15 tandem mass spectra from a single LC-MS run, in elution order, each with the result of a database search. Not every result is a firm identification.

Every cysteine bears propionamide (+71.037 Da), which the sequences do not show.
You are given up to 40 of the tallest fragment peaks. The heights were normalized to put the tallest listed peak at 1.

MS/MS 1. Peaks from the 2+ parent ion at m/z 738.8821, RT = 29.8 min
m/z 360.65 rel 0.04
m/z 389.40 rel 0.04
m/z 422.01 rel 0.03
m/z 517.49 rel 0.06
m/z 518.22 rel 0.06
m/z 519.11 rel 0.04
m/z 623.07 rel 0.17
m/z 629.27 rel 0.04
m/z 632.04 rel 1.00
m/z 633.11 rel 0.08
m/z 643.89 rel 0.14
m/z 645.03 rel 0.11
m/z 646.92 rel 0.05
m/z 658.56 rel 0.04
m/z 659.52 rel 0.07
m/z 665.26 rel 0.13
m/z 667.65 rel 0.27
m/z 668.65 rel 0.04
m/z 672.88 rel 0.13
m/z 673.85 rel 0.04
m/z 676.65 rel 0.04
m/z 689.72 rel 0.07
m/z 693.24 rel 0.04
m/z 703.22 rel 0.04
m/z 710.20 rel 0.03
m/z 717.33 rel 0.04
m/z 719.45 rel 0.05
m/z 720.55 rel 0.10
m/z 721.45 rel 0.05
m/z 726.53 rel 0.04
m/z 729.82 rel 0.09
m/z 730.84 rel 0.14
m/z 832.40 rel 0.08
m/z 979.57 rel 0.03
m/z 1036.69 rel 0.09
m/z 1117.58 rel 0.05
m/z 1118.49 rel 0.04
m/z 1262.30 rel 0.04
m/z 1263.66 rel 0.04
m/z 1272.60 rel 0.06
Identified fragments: {"389.40": "y4", "517.49": "y5", "717.33": "y7", "832.40": "y8", "979.57": "y9", "1036.69": "y10", "632.04": "y12(2+)", "667.65": "y13(2+)", "1272.60": "b13", "665.26": "b14(2+)", "623.07": "y12-H2O(2+)"}
Peptide: AAAPEGFDSIKANGK at M+1 [confident, 99%]
Elemental formula: C64H102N18O22 | Explained intensity: 53% | Organism: Eubacterium maltosivorans | Order taken from the database: P4-E5, S9-I10, A12-N13

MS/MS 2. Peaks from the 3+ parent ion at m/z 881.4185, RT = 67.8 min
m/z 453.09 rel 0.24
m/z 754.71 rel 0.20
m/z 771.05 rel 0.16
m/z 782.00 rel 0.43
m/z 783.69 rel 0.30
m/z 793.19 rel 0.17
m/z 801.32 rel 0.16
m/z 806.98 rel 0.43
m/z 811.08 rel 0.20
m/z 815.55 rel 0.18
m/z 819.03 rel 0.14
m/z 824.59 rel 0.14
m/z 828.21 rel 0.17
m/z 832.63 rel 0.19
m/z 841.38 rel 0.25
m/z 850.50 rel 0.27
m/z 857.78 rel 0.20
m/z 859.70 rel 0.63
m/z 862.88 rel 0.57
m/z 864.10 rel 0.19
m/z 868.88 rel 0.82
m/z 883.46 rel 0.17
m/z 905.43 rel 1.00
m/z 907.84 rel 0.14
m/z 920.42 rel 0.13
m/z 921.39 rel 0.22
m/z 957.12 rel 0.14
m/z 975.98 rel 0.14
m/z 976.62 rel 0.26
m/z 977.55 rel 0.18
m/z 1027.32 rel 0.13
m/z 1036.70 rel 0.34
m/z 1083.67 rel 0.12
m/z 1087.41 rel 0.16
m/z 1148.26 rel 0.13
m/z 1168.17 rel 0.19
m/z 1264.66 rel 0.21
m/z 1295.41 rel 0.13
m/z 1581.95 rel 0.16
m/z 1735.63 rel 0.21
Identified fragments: {"905.43": "y8", "976.62": "y9", "921.39": "y16(2+)", "868.88": "b16(2+)", "1083.67": "b20(2+)", "859.70": "b16-H2O(2+)", "907.84": "b17-H2O(2+)", "977.55": "y9 M+1"}
Peptide: DDKVISAASCTTNCLAPM(+15.99)ADTLNK at M+2 [tentative, 45%] or DDKVISAASCTTN(+0.98)CLAPM(+15.99)ADTLNK at M+1 [doubtful, 10%]
Either deamidation, or the instrument picked a heavier isotope.

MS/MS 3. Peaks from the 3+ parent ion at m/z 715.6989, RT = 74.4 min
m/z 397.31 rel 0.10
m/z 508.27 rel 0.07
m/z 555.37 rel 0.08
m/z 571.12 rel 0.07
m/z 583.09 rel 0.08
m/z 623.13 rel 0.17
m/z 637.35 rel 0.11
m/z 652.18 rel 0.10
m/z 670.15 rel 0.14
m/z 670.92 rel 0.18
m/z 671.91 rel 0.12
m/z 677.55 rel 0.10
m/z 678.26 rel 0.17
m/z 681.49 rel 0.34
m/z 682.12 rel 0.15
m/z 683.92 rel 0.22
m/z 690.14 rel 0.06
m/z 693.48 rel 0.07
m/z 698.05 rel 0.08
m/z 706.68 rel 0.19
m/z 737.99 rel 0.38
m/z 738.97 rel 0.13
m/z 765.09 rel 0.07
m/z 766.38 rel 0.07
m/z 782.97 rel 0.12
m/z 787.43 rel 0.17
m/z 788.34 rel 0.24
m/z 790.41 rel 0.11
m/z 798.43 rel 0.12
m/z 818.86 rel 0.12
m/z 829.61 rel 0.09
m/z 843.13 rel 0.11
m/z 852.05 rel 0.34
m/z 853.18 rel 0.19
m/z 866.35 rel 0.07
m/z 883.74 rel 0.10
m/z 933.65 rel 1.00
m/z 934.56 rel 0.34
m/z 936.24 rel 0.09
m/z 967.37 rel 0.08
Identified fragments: {"790.41": "y7", "681.49": "y13(2+)", "737.99": "y14(2+)", "787.43": "y15(2+)", "852.05": "y16(2+)", "933.65": "y17(2+)", "571.12": "b4", "670.15": "b5", "678.26": "b12(2+)", "652.18": "b5-H2O"}
Peptide: DYYEVLGVEKSASADEIKK at M+1 [fairly confident, 90%]
Elemental formula: C95H150N22O34 | Explained intensity: 43% | Organism: Eubacterium maltosivorans | Order taken from the database: D1-Y2, G7-A12, S13-K19

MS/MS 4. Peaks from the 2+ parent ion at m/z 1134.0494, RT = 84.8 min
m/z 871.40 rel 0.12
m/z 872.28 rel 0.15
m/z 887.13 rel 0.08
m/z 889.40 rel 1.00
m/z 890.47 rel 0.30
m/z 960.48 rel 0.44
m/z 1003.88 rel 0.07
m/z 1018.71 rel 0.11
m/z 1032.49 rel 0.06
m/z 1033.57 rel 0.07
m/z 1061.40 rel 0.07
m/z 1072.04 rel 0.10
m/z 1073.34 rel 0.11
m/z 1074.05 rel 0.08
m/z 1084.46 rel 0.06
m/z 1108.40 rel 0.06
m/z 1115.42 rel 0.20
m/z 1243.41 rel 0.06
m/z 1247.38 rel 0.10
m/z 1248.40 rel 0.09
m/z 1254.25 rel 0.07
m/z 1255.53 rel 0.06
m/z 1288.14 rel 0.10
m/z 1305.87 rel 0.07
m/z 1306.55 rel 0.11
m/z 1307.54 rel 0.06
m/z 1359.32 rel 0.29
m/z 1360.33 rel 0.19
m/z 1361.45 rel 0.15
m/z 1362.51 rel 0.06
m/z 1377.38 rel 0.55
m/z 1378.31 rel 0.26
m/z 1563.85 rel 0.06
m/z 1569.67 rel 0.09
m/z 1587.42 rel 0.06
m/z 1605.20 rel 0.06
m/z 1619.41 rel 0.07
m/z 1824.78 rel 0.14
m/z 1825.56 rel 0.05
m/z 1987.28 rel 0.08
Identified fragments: {"889.40": "y8", "960.48": "y9", "1073.34": "y10", "1247.38": "y11", "1563.85": "y14", "1824.78": "y16", "1306.55": "b12", "1377.38": "b13", "871.40": "y8-H2O", "872.28": "y8-NH3", "890.47": "y8 M+1", "1248.40": "y11 M+1", "1307.54": "b12 M+1", "1378.31": "b13 M+1"}
Peptide: VISAASCTTNCLAPMADTLNK at M+1 [fairly confident, 90%]
Elemental formula: C93H160N26O33S3 | Explained intensity: 59% | Organism: Eubacterium maltosivorans | Order taken from the database: V1-A5, S6-C7, T8-N10, P14-K21

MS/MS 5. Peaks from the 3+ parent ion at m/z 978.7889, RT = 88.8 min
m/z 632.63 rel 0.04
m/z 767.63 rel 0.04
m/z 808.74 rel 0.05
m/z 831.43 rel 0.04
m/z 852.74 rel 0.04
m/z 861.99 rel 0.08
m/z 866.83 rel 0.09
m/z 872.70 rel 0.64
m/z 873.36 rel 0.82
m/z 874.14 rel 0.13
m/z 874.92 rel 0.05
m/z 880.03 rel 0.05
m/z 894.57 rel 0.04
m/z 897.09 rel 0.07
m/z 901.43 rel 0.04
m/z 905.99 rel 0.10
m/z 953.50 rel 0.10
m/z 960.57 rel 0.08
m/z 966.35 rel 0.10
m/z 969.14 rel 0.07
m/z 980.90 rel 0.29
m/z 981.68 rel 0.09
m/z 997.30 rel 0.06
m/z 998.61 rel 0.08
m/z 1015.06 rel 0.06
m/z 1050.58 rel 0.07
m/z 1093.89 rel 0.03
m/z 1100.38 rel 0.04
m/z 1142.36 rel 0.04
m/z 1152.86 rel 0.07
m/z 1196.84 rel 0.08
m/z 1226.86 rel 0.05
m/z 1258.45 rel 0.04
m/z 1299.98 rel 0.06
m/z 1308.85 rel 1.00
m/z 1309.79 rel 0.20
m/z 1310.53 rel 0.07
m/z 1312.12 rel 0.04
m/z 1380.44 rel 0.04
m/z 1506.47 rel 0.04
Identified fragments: no ion series assigned
Peptide: unassigned

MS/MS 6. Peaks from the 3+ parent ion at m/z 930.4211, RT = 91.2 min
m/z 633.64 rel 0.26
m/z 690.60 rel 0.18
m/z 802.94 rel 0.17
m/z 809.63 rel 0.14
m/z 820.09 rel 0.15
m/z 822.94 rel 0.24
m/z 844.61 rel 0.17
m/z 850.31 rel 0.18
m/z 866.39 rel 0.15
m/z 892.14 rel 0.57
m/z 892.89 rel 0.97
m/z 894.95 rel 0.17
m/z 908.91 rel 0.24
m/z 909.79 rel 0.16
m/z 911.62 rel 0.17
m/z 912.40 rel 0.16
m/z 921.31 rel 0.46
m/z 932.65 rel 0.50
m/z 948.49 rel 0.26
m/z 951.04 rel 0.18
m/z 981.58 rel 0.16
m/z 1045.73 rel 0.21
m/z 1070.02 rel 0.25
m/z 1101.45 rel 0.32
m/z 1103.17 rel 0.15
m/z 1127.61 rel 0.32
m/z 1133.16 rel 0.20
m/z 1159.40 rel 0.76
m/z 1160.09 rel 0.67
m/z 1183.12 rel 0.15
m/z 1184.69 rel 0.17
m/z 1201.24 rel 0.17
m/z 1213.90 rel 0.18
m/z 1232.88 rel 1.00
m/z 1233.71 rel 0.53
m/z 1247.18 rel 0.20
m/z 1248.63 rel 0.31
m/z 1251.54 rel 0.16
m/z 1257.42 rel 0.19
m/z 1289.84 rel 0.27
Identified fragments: {"820.09": "y15(2+)", "1101.45": "y20(2+)", "1159.40": "y21(2+)", "1232.88": "y22(2+)", "892.14": "y24(3+)", "1103.17": "b21(2+)", "932.65": "b18-H2O(2+)"}
Peptide: GGPIFDM(+15.99)EDGDMEIGMGIHGEPGVRR at M+1 [tentative, 50%] or GGPIFDMEDGDM(+15.99)EIGMGIHGEPGVRR at M+1 [doubtful, 5%]
These differ only in where the modification sits.

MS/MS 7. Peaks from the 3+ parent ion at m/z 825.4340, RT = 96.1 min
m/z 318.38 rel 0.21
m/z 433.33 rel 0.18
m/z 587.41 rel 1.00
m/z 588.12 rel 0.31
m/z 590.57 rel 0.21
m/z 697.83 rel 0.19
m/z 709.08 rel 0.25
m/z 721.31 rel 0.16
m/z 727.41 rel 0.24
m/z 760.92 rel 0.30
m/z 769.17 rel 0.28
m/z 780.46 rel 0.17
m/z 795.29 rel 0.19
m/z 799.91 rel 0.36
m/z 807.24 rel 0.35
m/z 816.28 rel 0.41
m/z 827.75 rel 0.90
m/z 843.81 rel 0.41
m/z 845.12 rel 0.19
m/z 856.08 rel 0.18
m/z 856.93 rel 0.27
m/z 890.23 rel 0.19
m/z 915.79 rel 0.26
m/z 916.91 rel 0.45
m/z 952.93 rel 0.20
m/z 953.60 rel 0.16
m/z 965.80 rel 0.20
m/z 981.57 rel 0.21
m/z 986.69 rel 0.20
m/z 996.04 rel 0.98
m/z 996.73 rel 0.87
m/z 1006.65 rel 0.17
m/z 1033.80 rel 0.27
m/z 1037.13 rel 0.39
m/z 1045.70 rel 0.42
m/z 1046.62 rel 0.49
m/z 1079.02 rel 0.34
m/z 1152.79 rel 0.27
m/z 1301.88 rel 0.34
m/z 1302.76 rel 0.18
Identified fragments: {"318.38": "y4", "433.33": "y5", "587.41": "y11(2+)", "709.08": "y13(2+)", "916.91": "y17(2+)", "952.93": "y18(2+)", "996.04": "y19(2+)", "1045.70": "y20(2+)", "1152.79": "y22(2+)", "769.17": "y22(3+)", "1301.88": "b13", "843.81": "b16(2+)", "1079.02": "b20(2+)", "1302.76": "b13 M+1"}
Peptide: GITLVSASTLDKDLRDQVEN(+0.98)GGGK [fairly confident, 85%]
Elemental formula: C103H176N30O40 | Explained intensity: 41% | Organism: Eubacterium maltosivorans | Order taken from the database: G1-I2, T3-L4, S8-D11, K12-D13, L14-D16, Q17-E19, G21-K24

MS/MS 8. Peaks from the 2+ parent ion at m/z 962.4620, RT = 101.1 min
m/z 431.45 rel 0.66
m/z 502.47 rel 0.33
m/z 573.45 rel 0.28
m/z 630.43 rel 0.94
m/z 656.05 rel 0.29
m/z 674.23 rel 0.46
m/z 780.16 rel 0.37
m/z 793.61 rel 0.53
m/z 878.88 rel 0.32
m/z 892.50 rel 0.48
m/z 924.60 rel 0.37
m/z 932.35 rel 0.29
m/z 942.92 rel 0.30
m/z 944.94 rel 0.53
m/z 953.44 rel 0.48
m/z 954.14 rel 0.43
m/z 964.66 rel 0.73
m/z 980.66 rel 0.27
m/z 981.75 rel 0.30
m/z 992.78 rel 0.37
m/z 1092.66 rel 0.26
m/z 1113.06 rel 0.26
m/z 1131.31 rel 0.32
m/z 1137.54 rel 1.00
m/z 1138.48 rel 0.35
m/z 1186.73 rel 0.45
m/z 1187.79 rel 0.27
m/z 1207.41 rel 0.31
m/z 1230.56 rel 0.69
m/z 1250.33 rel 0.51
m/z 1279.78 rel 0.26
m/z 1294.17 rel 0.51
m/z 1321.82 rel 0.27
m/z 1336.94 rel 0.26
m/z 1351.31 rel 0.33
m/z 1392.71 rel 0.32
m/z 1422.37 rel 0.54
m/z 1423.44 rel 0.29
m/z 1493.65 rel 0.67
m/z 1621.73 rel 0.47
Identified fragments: {"431.45": "y5", "502.47": "y6", "573.45": "y7", "630.43": "y8", "793.61": "y9", "892.50": "y10", "1137.54": "y12", "1250.33": "y13", "1321.82": "y14", "1392.71": "y15", "674.23": "b7", "1131.31": "b11", "1493.65": "b15", "1621.73": "b17", "656.05": "b7-H2O", "953.44": "parent-H2O(2+)", "1138.48": "y12 M+1"}
Peptide: SESEVAAINMVYGAAGAGAR [confident, 99%]
Elemental formula: C80H130N24O29S | Explained intensity: 49% | Organism: Eubacterium maltosivorans | Order taken from the database: S1-V5, N9-M10, G16-A17, G18-R20

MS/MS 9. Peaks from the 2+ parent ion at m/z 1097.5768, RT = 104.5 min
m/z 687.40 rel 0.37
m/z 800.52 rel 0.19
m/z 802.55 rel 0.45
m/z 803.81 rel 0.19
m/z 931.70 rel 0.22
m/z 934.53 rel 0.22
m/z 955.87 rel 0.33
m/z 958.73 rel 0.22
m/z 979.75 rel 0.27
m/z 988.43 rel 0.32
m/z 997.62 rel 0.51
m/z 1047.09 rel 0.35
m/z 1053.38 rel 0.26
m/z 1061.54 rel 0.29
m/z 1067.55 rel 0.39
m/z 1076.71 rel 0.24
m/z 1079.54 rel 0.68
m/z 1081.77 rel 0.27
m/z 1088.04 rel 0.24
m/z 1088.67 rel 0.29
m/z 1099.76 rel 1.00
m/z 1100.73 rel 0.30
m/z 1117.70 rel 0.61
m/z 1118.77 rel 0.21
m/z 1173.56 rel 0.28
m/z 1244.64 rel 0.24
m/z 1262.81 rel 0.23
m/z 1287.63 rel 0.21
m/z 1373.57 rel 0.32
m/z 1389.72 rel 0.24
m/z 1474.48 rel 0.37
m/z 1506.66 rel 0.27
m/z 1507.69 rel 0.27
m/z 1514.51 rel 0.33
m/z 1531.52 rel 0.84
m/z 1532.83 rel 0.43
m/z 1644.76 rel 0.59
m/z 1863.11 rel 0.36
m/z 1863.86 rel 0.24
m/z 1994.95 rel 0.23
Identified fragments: {"687.40": "y6", "802.55": "y7", "1173.56": "y10", "1373.57": "y12", "1474.48": "y13", "1531.52": "y14", "1644.76": "y15", "997.62": "y18(2+)", "1061.54": "y19(2+)", "1506.66": "b14", "1244.64": "b12-H2O", "931.70": "y8 or b17(2+)", "988.43": "b18(2+) or y18-H2O(2+)", "1088.04": "parent-H2O(2+)", "1507.69": "b14 M+1"}
Peptide: AQGYEIGTSLLEEDKIDLAK at M+1 [confident, 99%]
Elemental formula: C96H157N23O35 | Explained intensity: 40% | Organism: Eubacterium maltosivorans | Order taken from the database: G3-E5, S9-L10, L11-E13, K15-K20

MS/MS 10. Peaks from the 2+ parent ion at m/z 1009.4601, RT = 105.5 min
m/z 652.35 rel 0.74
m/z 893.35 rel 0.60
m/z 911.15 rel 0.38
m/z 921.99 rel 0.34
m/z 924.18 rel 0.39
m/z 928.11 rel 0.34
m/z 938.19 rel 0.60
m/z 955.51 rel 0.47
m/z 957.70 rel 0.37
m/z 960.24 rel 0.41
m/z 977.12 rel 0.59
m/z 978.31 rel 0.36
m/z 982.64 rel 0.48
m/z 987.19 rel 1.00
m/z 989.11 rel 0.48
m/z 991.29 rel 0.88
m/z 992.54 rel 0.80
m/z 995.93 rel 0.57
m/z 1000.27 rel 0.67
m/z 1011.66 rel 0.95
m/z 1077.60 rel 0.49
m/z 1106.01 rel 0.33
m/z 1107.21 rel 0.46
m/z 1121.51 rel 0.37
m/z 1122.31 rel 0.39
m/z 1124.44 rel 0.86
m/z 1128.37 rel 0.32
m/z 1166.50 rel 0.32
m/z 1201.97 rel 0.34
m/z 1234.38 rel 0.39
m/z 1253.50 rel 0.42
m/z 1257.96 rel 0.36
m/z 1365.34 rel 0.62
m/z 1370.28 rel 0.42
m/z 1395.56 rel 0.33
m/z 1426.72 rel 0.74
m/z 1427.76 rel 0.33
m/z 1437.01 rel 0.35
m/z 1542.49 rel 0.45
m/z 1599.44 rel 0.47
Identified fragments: {"652.35": "y6", "893.35": "y8", "1077.60": "y10", "1426.72": "y13", "1124.44": "b10", "1000.27": "parent-H2O(2+)", "1427.76": "y13 M+1"}
Peptide: NM(+15.99)DVDGYEAIQLAYGDVK at M+1 [leaning, 65%]

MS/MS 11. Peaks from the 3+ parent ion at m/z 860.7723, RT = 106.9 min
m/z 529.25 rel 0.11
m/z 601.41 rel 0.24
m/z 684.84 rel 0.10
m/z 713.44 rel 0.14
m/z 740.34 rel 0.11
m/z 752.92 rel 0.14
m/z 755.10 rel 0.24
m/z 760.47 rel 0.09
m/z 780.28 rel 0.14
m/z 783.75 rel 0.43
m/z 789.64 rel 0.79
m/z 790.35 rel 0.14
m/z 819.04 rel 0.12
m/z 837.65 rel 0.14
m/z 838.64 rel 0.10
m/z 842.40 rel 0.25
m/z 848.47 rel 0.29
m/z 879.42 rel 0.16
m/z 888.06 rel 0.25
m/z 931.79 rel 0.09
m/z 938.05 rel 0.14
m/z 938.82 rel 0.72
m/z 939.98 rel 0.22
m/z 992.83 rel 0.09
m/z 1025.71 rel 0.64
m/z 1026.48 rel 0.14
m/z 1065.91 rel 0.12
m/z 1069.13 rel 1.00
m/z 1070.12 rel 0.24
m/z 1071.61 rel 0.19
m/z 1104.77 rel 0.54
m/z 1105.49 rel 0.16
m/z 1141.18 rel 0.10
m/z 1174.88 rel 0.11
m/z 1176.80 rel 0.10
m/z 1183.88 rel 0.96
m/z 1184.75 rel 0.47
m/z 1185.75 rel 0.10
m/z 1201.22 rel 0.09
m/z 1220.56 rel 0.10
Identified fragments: {"601.41": "y11(2+)", "780.28": "y14(2+)", "837.65": "y15(2+)", "888.06": "y16(2+)", "938.82": "y17(2+)", "1025.71": "y18(2+)", "1069.13": "y19(2+)", "1183.88": "y22(2+)", "789.64": "y22(3+)", "529.25": "b6", "1104.77": "y20(2+) or y10"}
Peptide: VISAASCTTNCLAPMADTLNKLAK at M+2 [leaning, 70%] or VISAASCTTN(+0.98)CLAPMADTLNKLAK at M+1 [doubtful, 10%] or VISAASCTTNCLAPMADTLN(+0.98)KLAK at M+1 [doubtful, 10%]
Either deamidation, or the instrument picked a heavier isotope.
Organism: Eubacterium maltosivorans

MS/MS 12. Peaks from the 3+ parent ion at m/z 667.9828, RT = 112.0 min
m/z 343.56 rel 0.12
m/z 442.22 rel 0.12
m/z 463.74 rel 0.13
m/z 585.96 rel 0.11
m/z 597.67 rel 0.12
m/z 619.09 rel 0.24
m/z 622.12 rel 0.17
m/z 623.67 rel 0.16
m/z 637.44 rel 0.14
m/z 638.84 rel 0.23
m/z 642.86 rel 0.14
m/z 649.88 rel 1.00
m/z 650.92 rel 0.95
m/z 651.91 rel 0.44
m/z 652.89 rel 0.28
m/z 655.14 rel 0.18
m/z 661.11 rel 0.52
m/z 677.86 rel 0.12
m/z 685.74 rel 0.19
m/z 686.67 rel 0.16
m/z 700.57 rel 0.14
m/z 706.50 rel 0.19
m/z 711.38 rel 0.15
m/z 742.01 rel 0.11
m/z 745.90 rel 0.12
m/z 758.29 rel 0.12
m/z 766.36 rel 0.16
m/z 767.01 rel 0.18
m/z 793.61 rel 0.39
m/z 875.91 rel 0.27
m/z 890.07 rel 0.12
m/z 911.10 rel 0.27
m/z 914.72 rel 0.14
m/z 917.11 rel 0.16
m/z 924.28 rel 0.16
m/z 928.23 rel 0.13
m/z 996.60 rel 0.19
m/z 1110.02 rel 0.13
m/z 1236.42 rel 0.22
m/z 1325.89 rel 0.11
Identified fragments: {"685.74": "y12(2+)", "924.28": "b8", "1236.42": "b11", "619.09": "b11(2+)", "928.23": "b17(2+)", "442.22": "b4-H2O"}
Peptide: NMDVDGYEAIQLAYGDVK at M+1 [tentative, 45%]

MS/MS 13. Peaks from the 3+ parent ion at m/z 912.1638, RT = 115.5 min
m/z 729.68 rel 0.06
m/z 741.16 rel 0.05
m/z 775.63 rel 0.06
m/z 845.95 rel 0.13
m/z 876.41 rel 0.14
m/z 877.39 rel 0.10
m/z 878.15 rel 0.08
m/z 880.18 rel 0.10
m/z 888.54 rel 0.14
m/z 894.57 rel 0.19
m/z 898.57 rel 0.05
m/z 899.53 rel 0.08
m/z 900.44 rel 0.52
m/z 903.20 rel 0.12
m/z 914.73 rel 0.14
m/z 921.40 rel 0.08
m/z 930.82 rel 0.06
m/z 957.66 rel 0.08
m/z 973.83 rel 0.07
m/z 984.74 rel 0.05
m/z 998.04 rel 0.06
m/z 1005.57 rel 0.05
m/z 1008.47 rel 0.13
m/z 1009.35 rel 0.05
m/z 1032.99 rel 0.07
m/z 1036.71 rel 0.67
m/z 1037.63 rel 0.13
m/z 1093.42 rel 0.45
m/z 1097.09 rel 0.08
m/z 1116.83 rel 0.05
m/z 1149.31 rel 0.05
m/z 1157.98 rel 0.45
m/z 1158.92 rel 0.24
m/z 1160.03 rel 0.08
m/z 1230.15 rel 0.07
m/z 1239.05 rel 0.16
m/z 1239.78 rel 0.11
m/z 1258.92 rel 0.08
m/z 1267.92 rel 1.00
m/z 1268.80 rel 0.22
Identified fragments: {"957.66": "y17(2+)", "1008.47": "y18(2+)", "1036.71": "y19(2+)", "1093.42": "y20(2+)", "1157.98": "y21(2+)", "1239.05": "y22(2+)", "1267.92": "y23(2+)", "888.54": "y24(3+)", "1258.92": "b23(2+) or y23-H2O(2+)"}
Peptide: AQGYEIGTSLLEEDKIDLAKDLLAK at M+1 [fairly confident, 90%]
Elemental formula: C121H201N29O42 | Explained intensity: 49% | Organism: Eubacterium maltosivorans | Order taken from the database: S9-K25

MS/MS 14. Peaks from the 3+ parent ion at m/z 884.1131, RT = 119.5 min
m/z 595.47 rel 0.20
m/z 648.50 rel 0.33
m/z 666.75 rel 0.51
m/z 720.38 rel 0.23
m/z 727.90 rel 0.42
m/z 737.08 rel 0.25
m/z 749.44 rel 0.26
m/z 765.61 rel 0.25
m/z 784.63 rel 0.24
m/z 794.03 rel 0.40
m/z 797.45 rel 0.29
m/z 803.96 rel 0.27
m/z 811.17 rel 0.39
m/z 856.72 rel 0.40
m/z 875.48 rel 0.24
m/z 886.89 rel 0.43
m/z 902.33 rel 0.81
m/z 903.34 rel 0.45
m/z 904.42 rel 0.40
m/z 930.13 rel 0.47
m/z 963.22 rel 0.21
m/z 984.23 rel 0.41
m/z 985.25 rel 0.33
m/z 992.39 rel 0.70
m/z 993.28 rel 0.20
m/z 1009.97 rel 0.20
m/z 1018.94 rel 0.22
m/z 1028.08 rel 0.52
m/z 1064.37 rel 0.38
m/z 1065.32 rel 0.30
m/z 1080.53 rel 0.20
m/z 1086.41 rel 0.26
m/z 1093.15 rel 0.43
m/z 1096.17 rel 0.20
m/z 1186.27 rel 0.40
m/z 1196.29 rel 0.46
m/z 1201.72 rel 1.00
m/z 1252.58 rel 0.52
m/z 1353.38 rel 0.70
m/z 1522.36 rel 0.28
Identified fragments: {"1064.37": "y10", "1522.36": "y14", "797.45": "y15(2+)", "737.08": "b15(2+)", "992.39": "b20(2+)", "1028.08": "b21(2+)", "1201.72": "b24(2+)", "1252.58": "b25(2+)", "1018.94": "b21-H2O(2+)", "784.63": "b16-H2O(2+) or b16-NH3(2+)", "1065.32": "y10 M+1"}
Peptide: EAKAQVASISAADTEIGDLIAEAM(+15.99)TK at M+1 [leaning, 80%] or EAKAQ(+0.98)VASISAADTEIGDLIAEAM(+15.99)TK [doubtful, 10%]
Either deamidation, or the instrument picked a heavier isotope.
Organism: Eubacterium maltosivorans

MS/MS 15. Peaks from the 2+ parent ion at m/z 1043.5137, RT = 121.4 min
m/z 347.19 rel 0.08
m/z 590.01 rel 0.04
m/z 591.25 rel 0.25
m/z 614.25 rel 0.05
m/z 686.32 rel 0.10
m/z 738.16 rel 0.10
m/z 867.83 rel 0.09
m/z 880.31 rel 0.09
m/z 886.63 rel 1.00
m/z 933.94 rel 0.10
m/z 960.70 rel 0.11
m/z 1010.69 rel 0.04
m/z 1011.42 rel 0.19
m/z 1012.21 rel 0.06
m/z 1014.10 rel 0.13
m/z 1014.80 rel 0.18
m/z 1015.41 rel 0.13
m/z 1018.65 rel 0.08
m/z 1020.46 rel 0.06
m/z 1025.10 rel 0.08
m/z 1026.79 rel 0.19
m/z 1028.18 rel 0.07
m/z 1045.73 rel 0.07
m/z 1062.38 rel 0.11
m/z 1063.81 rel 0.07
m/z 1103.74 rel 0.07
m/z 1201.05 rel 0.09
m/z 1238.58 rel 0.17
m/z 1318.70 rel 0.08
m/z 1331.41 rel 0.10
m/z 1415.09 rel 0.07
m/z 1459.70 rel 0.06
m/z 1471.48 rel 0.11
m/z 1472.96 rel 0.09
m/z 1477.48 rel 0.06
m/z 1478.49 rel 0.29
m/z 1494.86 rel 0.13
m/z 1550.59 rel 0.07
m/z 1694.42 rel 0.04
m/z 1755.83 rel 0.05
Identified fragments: {"591.25": "y5", "738.16": "y6", "1471.48": "y13", "886.63": "y15(2+)", "614.25": "b5", "1494.86": "b13", "347.19": "y3-H2O", "933.94": "y16-H2O(2+)", "1477.48": "b13-NH3"}
Peptide: TVIWNGPM(+15.99)GVFEFPEFAK at M+1 [fairly confident, 85%]
Elemental formula: C100H141N21O26S | Explained intensity: 38% | Organism: Eubacterium maltosivorans | Order taken from the database: T1-I3, W4-N5, G6-E12, P14-K18

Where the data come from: The sample material stems from Eubacterium maltosivorans. The sample: material: cells; time: late exponential phase. The digesting enzyme was trypsin. Spectra from LTQ Orbitrap, fragmentation method CID. Fragments were measured at unit resolution, so match them within 0.5 m/z.